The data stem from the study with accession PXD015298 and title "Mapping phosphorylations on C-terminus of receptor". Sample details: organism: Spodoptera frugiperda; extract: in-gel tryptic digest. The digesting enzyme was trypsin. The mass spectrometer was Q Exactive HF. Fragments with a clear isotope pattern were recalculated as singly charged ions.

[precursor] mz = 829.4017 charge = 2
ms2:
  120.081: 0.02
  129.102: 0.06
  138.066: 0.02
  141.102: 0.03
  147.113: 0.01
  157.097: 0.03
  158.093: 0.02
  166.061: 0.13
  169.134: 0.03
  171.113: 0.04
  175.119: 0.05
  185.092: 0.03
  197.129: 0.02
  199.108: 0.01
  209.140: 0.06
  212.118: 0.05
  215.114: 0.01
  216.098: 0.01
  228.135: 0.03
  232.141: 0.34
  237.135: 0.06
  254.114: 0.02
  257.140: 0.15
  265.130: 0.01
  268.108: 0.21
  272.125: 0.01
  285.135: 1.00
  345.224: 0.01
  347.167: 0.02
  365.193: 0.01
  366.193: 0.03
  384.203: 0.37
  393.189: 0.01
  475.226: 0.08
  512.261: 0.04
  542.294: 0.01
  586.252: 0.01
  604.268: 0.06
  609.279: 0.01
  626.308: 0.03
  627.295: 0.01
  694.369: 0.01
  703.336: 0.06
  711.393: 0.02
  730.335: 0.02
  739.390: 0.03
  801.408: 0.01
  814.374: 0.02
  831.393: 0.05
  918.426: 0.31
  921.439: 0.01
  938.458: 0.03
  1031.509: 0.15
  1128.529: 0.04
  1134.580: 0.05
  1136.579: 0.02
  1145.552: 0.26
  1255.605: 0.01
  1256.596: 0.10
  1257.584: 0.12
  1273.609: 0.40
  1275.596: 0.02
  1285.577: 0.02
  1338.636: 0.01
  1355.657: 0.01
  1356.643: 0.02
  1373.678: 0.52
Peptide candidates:
* FHVQNLSQVEQDGR at M+1 (90%)
Mods: none | Molecular formula: C70H109N23O24 | Bonds covered: 12 of 13 | Neutral mass: 1656.789 Da (M+1 peak) | Order not fixed by the main ion series: F1-H2
Interpreted peaks:
imm(F) 120.081
y1-NH3 158.093
y1 175.119
int HV-CO 209.140
y2-NH3 215.114
int SQ 216.098
int VQ 228.135
y2 232.141
int HV 237.135
a2 257.140
b2 285.135
y3 347.167
int HVQ 365.193
b3-H2O 366.193
b3 384.203
y4 475.226
b4 512.261
y5-H2O 586.252
y5 604.268
b5-NH3 609.279
b5 626.308
y6 703.336
a6 711.393
b6 739.390
y7-NH3 814.374
y7 831.393
y8 918.426
y9 1031.509
y10-NH3 1128.529
y10 1145.552
y11-H2O 1255.605
y11-NH3 1256.596
y11 1273.609
y12-NH3 1355.657